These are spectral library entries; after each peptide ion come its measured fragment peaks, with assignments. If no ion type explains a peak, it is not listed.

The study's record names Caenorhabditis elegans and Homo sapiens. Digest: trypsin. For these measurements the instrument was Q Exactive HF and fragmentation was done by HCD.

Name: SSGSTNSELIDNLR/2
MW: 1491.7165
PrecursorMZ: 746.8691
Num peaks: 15
147.077 22 a2
157.061 23 b2-18
175.072 32 b2
175.119 100 y1
214.082 44 b3-18
301.115 22 b4-18
330.166 21 int SEL
402.247 46 y3
517.273 63 y4
630.359 61 y5
743.444 64 y6
872.482 42 y7
959.517 62 y8
1073.559 53 y9
1174.608 37 y10
Estimated confidence: 99%